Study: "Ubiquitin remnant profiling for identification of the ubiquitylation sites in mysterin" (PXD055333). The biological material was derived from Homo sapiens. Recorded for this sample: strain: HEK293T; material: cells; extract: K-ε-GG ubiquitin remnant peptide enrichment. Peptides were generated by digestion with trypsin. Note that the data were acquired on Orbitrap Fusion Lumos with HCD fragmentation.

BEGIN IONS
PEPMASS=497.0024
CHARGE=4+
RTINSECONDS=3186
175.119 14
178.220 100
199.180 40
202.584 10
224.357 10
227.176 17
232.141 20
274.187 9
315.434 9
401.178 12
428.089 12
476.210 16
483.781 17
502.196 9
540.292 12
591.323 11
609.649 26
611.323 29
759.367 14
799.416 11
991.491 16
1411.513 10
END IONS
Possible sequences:
1) SATDRDLMELK[GG]AEHVR (confidence 90%)
Calculated monoisotopic mass: 1983.9796 Da; Precursor error: +0.4 ppm; Explained intensity: 29%; Bond coverage: 7 of 15; Protein's organism: Homo sapiens; Precursor neutral mass: 1983.980 Da; Residues whose order the peaks leave open: S1-A2, T3-L7, M8-E9, L10-K11, E13-H14
Assignments: {"175.119": "y1", "274.187": "y2", "540.292": "y4", "611.323": "y5", "483.781": "y7²⁺", "609.649": "y14³⁺", "759.367": "b7"}